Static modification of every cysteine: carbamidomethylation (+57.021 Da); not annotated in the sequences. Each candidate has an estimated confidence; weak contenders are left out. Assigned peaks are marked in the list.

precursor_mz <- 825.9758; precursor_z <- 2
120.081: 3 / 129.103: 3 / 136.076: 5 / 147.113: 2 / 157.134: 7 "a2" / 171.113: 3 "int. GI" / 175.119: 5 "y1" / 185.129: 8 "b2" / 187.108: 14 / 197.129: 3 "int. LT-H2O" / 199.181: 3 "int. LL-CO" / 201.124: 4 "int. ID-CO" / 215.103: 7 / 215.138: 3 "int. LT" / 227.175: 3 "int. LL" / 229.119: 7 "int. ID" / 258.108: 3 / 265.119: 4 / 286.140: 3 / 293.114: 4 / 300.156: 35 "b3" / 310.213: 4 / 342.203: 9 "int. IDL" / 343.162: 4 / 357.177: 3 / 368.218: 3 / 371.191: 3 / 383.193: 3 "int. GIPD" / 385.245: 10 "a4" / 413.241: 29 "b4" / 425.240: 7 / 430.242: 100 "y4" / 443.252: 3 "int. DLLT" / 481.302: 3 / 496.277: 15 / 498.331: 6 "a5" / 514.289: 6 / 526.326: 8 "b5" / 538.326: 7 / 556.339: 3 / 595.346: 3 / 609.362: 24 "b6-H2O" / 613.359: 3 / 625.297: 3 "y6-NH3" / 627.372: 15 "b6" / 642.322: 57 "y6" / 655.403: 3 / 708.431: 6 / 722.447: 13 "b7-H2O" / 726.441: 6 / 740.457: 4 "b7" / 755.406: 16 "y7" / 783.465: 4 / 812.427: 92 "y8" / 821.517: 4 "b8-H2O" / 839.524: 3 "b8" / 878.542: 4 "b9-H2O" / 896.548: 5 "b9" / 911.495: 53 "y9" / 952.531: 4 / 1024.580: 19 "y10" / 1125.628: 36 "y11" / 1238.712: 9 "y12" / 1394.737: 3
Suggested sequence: AIDLLTLVGIPDPASR [near certain, 99%]
Monoisotopic mass: 1649.9352 Da; Intensity explained: 82%; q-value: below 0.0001; From protein: ABC-type dipeptide transporter (dppD, A0A6L9JQ09); Location: 131-146

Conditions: The origin of the sample is Photorhabdus laumondii. The study examines how the Hfq-dependent small RNA ArcZ controls specialized metabolite production in entomopathogenic bacteria by base-pairing with the mRNA of the repressor HexA. Label-free proteomics of bacterial cell pellets was used alongside transcriptomics to describe the regulon. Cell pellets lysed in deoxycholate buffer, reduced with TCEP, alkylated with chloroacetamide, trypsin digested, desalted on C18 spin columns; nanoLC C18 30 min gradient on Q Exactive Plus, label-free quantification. The enzyme used for digestion was trypsin.